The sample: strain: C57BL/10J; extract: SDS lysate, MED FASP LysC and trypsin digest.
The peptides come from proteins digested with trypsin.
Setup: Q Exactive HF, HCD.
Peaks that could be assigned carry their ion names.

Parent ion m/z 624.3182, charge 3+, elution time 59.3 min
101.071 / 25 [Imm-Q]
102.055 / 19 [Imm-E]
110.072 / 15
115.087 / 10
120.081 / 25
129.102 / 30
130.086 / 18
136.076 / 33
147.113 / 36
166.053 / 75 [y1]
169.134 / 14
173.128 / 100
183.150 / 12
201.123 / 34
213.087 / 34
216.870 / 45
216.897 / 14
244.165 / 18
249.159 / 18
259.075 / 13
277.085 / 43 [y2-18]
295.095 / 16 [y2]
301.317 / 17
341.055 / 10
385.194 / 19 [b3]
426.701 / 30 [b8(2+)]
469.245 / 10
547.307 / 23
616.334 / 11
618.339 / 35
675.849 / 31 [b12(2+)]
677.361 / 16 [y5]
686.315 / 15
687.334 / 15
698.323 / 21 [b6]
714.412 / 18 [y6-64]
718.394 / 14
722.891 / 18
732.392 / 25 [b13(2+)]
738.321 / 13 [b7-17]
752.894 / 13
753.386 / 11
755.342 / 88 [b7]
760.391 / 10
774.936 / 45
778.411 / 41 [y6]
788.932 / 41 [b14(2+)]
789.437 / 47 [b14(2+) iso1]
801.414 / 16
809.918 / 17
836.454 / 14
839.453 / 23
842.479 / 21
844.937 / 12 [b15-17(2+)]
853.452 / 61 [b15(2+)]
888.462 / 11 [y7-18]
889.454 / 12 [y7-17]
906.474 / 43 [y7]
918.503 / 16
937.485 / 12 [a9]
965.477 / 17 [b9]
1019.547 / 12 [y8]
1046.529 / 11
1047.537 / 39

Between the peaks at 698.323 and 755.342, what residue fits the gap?
Spacing 57.019 -> glycine (G), residue mass 57.021.

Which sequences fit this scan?
NNRPSEGPLQTRLLEM(ox)
Posterior probability: 99%
Could also be: n/a

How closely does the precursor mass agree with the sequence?
The error is -2.1 ppm, given a calculated m/z of 624.3195.

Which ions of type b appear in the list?
b3, b6, b7, b8, b9, b12, b13, b14 and b15.